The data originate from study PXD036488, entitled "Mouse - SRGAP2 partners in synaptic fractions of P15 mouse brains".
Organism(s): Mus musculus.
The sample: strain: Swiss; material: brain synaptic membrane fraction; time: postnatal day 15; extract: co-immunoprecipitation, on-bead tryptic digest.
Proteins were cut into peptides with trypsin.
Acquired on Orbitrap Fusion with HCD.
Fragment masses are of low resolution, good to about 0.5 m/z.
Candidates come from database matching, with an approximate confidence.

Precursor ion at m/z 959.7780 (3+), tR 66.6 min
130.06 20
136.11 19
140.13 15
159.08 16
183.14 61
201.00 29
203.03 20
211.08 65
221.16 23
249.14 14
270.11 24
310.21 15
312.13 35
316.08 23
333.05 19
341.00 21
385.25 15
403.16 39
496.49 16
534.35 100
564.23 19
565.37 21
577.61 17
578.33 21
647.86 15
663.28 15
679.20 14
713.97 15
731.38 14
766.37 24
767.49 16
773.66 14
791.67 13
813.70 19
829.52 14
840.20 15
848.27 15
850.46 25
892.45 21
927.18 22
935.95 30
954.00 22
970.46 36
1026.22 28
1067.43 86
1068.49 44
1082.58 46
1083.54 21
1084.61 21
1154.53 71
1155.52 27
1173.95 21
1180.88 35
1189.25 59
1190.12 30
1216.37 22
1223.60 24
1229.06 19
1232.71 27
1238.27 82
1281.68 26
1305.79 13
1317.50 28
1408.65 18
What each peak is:
564.23 → y(6)
679.20 → y(7)
766.37 → y(8)
970.46 → y(10)
1067.43 → y(11)
534.35 → y(11) 2+
1154.53 → y(12)
1317.50 → y(13)
848.27 → y(16) 2+
1082.58 → y(20) 2+
1238.27 → y(23) 2+
892.45 → y(25) 3+
203.03 → b(2)
316.08 → b(3)
403.16 → b(4)
130.06 → y(1)-NH3
1229.06 → y(23)-H2O 2+
1232.71 → y(24)-H3PO4 2+
385.25 → b(4)-H2O
813.70 → b(15)-H3PO4 2+
1189.25 → y(23)-H3PO4 2+ or y(22) 2+
1281.68 → y(24) 2+ or b(25)-H3PO4 2+
927.18 → parent-H3PO4 3+
954.00 → parent-H2O 3+
136.11 → imm Y
1068.49 → y(11) isotope
1155.52 → y(12) isotope
Sequence: SDISPLTPRESS(+79.97)PLYSPGFSDSTSAAK
ID confidence: 0.70
Close rivals: SDISPLTPRES(+79.97)SPLYSPGFSDSTSAAK - 0.20
Source protein: Microtubule-associated protein 1B (Map1b, P14873); Position in protein: 1778-1804; Protein's organism: Mus musculus; Observed mass: 2876.312 Da